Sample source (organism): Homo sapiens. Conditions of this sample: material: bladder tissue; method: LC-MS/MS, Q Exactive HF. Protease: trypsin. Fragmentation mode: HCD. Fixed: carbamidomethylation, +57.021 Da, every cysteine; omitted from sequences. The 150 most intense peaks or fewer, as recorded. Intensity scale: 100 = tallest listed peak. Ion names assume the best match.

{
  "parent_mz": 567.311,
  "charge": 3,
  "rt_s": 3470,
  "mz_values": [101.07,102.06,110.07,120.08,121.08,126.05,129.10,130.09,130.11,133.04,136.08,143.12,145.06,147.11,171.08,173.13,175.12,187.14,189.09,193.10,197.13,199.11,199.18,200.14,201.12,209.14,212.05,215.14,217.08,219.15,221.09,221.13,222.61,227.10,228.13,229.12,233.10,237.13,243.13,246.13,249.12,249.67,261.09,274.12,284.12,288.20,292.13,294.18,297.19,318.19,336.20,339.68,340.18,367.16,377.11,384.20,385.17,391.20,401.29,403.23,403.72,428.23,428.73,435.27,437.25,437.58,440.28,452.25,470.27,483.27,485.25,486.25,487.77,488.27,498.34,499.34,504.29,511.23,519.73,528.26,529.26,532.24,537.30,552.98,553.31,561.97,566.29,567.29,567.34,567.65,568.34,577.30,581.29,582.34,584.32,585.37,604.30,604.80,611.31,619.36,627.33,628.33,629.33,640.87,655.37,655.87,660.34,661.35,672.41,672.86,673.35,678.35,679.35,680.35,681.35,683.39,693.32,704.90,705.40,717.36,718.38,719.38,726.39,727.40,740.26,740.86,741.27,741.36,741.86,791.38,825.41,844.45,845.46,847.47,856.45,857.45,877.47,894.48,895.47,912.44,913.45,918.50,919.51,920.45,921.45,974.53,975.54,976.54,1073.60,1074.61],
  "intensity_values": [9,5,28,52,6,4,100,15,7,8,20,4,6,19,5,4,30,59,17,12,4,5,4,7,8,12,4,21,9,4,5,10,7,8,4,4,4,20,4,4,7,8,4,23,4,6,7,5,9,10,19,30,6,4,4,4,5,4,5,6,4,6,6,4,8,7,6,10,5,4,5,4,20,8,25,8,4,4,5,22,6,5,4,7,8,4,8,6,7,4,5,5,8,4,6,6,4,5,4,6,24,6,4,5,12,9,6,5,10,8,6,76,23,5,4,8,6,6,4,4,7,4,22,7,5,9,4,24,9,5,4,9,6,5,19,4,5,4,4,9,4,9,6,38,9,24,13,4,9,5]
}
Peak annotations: 102.06 [immonium E], 110.07 [immonium H], 120.08 [immonium F], 121.08 [immonium F 13C], 129.10 [y1-H2O+], 130.09 [y1-NH3+], 130.11 [y1-H2O+ 13C], 145.06 [b1+], 147.11 [y1+], 274.12 [b2-H2O+], 284.12 [PEG internal], 292.13 [b2+], 294.18 [y2+], 297.19 [PAK internal], 336.20 [VHV internal], 339.68 [y6++], 340.18 [y6++ 13C], 384.20 [FVH internal], 385.17 [PEGT internal], 391.20 [b3+], 403.72 [y7++], 435.27 [VHVV internal], 437.25 [y12+++], 437.58 [y12+++ 13C], 452.25 [y4+], 470.27 [y13+++], 483.27 [FVHV internal], 487.77 [y9++], 488.27 [y9++ 13C], 528.26 [b4+], 529.26 [b4+ 13C], 532.24 [PEGTF internal], 537.30 [y10++], 581.29 [y5+], 627.33 [b5+], 628.33 [b5+ 13C], 629.33 [b5+ 13C2], 655.37 [y12++], 655.87 [y12++ 13C], 660.34 [y6-H2O+], 678.35 [y6+], 679.35 [y6+ 13C], 680.35 [y6+ 13C2], 681.35 [y6+ 13C3], 704.90 [y13++], 705.40 [y13++ 13C], 726.39 [b6+], 727.40 [b6+ 13C], 877.47 [y8+], 894.48 [b8+], 974.53 [y9+], 975.54 [y9+ 13C], 976.54 [y9+ 13C2], 1073.60 [y10+], 1074.61 [y10+ 13C]
Sequence: (carb)-TFVHVVPAKPEGTFK (confidence 99%)
Modifications: carbamylation on the N-terminus; Chemical formula: C80H122N20O21; Monoisotopic mass: 1698.9093 Da; Matched intensity: 49%; Bonds covered: 13 of 14; Species: Homo sapiens; Observed mass: 1698.911 Da